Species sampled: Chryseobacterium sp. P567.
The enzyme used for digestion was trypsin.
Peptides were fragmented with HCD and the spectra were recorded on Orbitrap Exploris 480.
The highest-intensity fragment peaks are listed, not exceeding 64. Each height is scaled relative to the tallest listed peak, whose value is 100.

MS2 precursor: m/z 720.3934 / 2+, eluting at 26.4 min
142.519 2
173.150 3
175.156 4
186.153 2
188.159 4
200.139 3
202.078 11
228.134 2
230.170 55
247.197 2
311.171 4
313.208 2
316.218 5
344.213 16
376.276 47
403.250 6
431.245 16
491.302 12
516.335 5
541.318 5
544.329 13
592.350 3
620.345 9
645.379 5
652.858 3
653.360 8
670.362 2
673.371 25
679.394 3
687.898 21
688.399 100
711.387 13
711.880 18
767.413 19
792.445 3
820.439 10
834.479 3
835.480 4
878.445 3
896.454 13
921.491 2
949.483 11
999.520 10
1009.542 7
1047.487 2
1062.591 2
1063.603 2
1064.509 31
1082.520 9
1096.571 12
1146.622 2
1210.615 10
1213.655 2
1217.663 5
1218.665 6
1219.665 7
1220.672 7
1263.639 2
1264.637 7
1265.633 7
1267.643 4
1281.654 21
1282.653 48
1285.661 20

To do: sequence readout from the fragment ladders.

From precursor m/z 720.3934 and charge 2+, the neutral mass comes to 1438.772 Da.

y series, reading in from the C-terminus, initial value water plus a proton (19.018):
y1 376.276: +357.258 = K(+229.16)
y2 491.302: +115.026 = D
y3 620.345: +129.043 = E
y4 767.413: +147.068 = F
y5 896.454: +129.041 = E
y6 1009.542: +113.088 = L/I
y7 1096.571: +87.029 = S
Beyond the last y ion, up to the whole peptide (MH+): 343.21 = N with the terminal +229.16

b series from the N-terminal end, starting value H+ (1.007):
b1 344.213: +343.206 = N with the terminal +229.16
b2 431.245: +87.032 = S
b3 544.329: +113.084 = L/I
b4 673.371: +129.042 = E
b5 820.439: +147.068 = F
b6 949.483: +129.044 = E
b7 1064.509: +115.026 = D
Interval from the last b ion to the full peptide (MH+ less H2O): 357.26 = K(+229.16)

The spectrum is assigned to [+229.1629]-NSLEFEDK[+229.1629], calculated mass 1438.771 Da. The steps do not tell L from I, so the letters chosen there are not shown by the ladders.

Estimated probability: 0.99
What each peak is:
- y1, 376.276
- y2, 491.302
- y3, 620.345
- y4, 767.413
- y5, 896.454
- y6, 1009.542
- y7, 1096.571
- b1, 344.213
- b2, 431.245
- b3, 544.329
- b4, 673.371
- b5, 820.439
- b6, 949.483
- b7, 1064.509
- y5-18, 878.445
- b7-17, 1047.487
- a1, 316.218
- a2, 403.250
- a3, 516.335
- a4, 645.379
- a5, 792.445
- a6, 921.491
- prec-18^2, 711.387
- prec-17^2, 711.880
- whole tag, 230.170